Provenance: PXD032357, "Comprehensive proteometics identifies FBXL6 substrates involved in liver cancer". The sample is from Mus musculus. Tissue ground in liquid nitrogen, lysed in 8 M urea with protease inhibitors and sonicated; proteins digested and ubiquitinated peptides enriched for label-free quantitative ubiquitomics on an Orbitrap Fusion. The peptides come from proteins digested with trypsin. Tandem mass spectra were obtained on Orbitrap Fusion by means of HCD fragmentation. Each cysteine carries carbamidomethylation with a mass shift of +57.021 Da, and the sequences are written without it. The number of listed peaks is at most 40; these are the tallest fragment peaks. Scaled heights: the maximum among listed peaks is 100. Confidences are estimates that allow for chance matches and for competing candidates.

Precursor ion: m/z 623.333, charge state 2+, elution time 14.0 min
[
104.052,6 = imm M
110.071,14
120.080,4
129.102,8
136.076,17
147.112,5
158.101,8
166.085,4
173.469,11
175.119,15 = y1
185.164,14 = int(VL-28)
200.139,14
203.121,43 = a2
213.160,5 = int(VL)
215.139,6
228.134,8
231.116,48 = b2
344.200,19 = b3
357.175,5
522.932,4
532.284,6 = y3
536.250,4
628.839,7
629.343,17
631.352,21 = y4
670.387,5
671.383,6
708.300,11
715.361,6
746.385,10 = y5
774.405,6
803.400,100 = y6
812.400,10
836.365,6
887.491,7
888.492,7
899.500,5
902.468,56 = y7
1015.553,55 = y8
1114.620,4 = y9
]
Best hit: MVLVGDVK[+114.0429]DR
Reliability: 0.99
Calculated monoisotopic mass: 1244.6547 Da | Intensity explained: 66% | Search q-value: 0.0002 | Neutral mass: 1244.651 Da